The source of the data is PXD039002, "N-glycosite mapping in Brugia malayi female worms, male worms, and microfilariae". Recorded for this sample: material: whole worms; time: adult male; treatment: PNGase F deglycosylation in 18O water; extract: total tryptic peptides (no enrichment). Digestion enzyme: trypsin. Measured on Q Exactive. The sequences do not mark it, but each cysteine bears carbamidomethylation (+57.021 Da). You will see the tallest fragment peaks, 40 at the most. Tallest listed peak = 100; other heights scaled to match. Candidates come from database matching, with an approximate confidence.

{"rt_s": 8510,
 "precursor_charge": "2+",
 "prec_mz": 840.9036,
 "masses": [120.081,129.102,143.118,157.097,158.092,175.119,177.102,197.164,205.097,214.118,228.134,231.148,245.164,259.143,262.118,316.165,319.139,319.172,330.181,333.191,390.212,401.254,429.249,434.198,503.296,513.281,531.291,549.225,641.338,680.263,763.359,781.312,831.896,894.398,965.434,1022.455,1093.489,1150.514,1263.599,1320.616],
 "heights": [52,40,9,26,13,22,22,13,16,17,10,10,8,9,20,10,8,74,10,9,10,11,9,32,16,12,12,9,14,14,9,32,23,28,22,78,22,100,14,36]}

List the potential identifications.
GVGFGLGAGALTMDDGSR
Confidence: confident, 99%

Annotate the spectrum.
175.119 → y1
319.172 → y3
434.198 → y4
549.225 → y5
680.263 → y6
781.312 → y7
894.398 → y8
965.434 → y9
1022.455 → y10
1093.489 → y11
1150.514 → y12
1263.599 → y13
1320.616 → y14
157.097 → b2
214.118 → b3
531.291 → b6
158.092 → y1-NH3
513.281 → b6-H2O
641.338 → b8-H2O
129.102 → a2
503.296 → a6
831.896 → parent-H2O++
177.102 → internal GF-CO
205.097 → internal GF
228.134 → internal GLG
262.118 → internal GFG
120.081 → immonium F

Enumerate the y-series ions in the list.
y1, y3, y4, y5, y6, y7, y8, y9, y10, y11, y12, y13 and y14.

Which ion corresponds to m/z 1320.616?
mz=1320.616; ion=y14; description=the last 14 residues (GLGAGALTMDDGSR), charge 1+

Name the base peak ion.
What appears at m/z 1150.514 is y12, namely the last 12 residues (GAGALTMDDGSR), charge 1+.